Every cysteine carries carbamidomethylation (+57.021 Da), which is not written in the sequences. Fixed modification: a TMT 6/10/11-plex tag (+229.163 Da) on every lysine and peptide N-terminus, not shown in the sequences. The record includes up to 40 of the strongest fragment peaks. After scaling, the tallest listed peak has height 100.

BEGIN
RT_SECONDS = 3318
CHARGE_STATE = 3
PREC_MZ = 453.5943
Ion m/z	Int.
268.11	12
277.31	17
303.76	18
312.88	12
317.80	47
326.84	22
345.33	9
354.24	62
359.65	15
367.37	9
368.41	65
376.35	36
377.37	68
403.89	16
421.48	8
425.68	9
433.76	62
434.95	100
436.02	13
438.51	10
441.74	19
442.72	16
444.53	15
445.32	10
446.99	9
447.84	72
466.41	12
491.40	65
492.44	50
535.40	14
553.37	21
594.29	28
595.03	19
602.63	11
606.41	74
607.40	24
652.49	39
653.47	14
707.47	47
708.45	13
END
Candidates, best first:
- HVSVTDDK - very strong
Modified residues: only the fixed ones
Molecular formula: C53[13C]8H101N13[15N]2O19
Monoisotopic mass: 1357.7607 Da
Matched intensity: 62%
Bonds covered: 7 of 7
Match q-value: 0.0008
Source protein: Cytochrome b6-f complex iron-sulfur subunit (petC, Q31NV7)
Residues: 152-159
Organism: Synechococcus elongatus
Measured neutral mass: 1357.761 Da
Residues whose order the peaks leave open: none
Fragment matches:
| m/z | ion |
|---|---|
| 277.31 | b3++ |
| 303.76 | y3++ |
| 326.84 | b4++ |
| 354.24 | y4++ |
| 367.37 | b1 |
| 368.41 | b5-H2O++ |
| 376.35 | y1 |
| 377.37 | b5++ |
| 403.89 | y5++ |
| 434.95 | b6++ |
| 466.41 | b2 |
| 491.40 | y2 |
| 535.40 | b3-H2O |
| 553.37 | b3 |
| 606.41 | y3 |
| 607.40 | y3 isotope |
| 652.49 | b4 |
| 653.47 | b4 isotope |
| 707.47 | y4 |
| 708.45 | y4 isotope |

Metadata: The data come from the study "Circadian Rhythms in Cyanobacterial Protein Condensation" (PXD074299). The sample comes from Synechococcus elongatus PCC 7942 = FACHB-805. The peptides come from proteins digested with trypsin. Acquisition: CID on Orbitrap Fusion Lumos. Fragment masses are of low resolution, good to about 0.5 m/z.